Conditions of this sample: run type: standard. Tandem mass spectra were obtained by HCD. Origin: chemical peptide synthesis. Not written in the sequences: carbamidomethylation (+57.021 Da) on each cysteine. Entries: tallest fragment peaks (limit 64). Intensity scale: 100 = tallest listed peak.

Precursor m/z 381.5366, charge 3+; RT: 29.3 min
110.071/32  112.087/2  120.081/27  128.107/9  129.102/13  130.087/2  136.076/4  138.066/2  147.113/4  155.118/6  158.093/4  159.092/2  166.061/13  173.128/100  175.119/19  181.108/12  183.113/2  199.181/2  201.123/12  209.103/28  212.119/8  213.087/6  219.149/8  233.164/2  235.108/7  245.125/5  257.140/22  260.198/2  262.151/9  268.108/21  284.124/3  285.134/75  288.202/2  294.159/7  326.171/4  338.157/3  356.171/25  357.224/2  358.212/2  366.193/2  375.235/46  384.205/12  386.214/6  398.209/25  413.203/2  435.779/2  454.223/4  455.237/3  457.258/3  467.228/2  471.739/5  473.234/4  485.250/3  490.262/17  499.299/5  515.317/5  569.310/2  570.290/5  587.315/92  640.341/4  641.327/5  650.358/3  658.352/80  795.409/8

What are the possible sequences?
TVFHAPDLSR, 99%

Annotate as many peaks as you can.
y1: 175.119
y2: 262.151
y3: 375.235
y4: 490.262
y5: 587.315
y5²⁺: 294.159
y6: 658.352
y7: 795.409
y7²⁺: 398.209
y8²⁺: 471.739
b2: 201.123
b4: 485.250
y1-NH3: 158.093
y2-NH3: 245.125
y3-H2O: 357.224
y3-NH3: 358.212
y4-NH3: 473.234
y5-NH3: 570.290
y6-H2O: 640.341
y6-NH3: 641.327
b2-H2O: 183.113
a2: 173.128
a4: 457.258
HA-CO internal: 181.108
HA internal: 209.103
PD internal: 213.087
FH-CO internal: 257.140
APD internal: 284.124
FH internal: 285.134
PDL internal: 326.171
FHA internal: 356.171
VFH internal: 384.205
PDLS internal: 413.203
VFHA internal: 455.237
Imm-H: 110.071
Imm-R-NH3: 112.087
Imm-F: 120.081